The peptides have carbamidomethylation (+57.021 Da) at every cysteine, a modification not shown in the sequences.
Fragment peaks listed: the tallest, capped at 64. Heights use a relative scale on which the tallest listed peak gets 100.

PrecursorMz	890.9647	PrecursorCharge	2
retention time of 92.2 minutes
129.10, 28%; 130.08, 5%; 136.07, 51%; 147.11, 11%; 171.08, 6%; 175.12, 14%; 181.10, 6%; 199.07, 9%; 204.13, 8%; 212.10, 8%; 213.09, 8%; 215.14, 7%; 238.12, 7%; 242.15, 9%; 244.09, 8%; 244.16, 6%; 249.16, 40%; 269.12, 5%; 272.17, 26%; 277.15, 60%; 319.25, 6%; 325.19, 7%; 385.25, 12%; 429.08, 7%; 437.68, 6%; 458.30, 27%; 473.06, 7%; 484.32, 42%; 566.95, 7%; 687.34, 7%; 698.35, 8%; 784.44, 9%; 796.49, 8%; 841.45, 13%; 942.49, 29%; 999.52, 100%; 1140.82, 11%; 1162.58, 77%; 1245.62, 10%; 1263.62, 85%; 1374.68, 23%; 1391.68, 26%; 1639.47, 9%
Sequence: LYLQTYGTGNADVLPR, probability 0.99
Precursor mass error: -0.4 ppm
Cleavages seen: 11 of 15
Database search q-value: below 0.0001
Measured neutral mass: 1779.915 Da
Stretches of unproven order: L1-Y2, G9-D12
Peak identities: immonium Y 136.07, y1 175.12, int(LQ) 242.15, a2 249.16, y2 272.17, b2 277.15, y3 385.25, y4 484.32, y13-H2O^2+ 687.34, y8 841.45, y9 942.49, y10 999.52, y11 1162.58, y12-H2O 1245.62, y12 1263.62, y13 1391.68

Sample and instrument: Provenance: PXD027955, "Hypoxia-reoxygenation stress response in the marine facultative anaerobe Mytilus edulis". The sample was sourced from Mytilus edulis. Proteins were proteolysed with trypsin. Run on Q Exactive.